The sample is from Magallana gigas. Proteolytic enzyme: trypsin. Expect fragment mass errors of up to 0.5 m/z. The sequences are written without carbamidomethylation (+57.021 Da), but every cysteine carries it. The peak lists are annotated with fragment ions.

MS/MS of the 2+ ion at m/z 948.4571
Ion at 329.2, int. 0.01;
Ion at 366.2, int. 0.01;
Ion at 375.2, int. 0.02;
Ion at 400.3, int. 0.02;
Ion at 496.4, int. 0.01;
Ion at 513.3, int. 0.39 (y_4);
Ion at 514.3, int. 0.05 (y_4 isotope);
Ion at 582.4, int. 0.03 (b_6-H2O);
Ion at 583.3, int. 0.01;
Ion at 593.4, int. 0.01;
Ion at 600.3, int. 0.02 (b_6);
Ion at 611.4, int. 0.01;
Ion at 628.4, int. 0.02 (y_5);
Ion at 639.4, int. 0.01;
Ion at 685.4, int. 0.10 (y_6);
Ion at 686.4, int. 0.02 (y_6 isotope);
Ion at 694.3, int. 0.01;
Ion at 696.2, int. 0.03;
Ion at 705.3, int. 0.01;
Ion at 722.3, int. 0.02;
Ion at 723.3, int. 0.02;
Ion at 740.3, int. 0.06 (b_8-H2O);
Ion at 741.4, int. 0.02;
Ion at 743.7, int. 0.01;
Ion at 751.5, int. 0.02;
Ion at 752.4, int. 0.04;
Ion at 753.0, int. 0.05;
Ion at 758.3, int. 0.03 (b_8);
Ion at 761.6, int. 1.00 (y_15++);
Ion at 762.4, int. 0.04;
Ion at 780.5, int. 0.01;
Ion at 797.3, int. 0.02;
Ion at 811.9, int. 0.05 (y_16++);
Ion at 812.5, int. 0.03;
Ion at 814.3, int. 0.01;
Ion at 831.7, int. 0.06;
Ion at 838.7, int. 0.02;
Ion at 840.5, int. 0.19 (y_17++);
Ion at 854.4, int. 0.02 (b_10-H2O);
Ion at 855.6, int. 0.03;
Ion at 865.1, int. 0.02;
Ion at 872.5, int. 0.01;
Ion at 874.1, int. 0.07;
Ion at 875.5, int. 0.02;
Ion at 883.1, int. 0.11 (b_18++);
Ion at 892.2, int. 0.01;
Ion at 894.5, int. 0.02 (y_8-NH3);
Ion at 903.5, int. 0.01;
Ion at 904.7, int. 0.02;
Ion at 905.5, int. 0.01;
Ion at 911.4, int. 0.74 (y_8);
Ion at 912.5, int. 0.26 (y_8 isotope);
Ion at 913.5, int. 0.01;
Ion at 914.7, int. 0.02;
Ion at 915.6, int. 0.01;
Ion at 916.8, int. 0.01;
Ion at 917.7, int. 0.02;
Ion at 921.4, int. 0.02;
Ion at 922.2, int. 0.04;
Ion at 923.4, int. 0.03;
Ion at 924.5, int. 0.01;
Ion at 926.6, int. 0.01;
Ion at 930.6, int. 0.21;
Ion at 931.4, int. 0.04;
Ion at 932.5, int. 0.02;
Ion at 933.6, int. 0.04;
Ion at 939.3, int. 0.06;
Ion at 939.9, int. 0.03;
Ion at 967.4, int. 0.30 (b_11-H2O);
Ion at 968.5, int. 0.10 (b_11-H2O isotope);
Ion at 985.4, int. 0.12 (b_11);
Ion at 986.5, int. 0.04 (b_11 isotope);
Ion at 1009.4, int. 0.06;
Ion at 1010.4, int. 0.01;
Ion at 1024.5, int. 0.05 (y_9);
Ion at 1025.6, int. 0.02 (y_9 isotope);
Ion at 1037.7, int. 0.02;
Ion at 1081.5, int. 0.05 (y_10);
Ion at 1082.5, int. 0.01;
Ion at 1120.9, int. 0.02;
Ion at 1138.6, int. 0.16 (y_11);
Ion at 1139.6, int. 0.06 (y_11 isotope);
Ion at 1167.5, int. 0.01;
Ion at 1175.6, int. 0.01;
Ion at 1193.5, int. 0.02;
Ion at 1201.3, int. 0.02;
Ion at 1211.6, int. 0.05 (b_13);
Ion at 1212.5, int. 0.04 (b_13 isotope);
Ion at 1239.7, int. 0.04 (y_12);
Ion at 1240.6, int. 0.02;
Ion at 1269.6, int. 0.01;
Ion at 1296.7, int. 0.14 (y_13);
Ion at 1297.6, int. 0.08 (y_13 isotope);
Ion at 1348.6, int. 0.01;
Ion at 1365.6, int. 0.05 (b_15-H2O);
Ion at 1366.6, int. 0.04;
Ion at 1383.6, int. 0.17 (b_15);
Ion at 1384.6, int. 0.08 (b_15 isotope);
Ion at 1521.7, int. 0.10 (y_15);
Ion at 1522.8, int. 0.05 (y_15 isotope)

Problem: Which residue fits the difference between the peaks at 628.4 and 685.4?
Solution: Delta = 57.0; match: glycine (G) (residue mass 57.0).

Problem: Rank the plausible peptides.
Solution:
* SEGTPQGTGGLPEGDPQRI (confidence 99%)

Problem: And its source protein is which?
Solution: Synaptophysin (CGI_10015678, K1RPP1), residues 1201 to 1219; number of other genes with the same peptide: 3.